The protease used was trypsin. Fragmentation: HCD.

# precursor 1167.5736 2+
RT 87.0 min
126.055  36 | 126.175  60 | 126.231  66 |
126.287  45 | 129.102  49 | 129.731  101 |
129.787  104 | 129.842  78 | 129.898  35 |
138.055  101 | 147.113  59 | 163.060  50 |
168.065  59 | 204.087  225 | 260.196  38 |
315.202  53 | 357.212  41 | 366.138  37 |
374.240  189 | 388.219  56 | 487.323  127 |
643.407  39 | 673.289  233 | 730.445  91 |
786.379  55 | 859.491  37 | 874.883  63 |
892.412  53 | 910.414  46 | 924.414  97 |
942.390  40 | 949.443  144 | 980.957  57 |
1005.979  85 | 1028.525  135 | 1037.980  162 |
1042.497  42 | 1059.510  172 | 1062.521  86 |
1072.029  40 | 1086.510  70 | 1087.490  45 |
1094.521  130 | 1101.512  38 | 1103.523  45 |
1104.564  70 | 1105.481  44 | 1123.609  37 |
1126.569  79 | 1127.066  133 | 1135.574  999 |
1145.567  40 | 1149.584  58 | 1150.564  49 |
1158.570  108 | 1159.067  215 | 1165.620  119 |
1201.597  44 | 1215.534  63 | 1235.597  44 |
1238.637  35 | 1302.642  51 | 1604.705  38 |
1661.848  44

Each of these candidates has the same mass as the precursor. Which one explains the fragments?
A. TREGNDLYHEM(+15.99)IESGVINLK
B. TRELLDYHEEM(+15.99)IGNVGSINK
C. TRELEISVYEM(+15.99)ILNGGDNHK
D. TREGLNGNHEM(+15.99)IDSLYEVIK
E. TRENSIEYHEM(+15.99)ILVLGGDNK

TREGNDLYHEM(+15.99)IESGVINLK (A). Series b and y, matched ions: 19 for A, 5 for B, 2 for C, 4 for D and 2 for E.

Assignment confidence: very strong, 99%
Annotation: 129.102 is y1-18, 147.113 is y1, 260.196 is y2, 357.212 is y3-17, 374.240 is y3, 487.323 is y4, 643.407 is y6, 673.289 is b6, 730.445 is y7, 786.379 is b7, 859.491 is y8, 874.883 is b15^2+, 924.414 is b16^2+, 949.443 is b8, 980.957 is b17^2+, 1037.980 is b18^2+, 1086.510 is b9, 1094.521 is b19^2+, 1135.574 is p-64^2+, 1158.570 is p-18^2+, 1159.067 is p-17^2+, 1215.534 is b10, 1604.705 is b13, 1661.848 is y14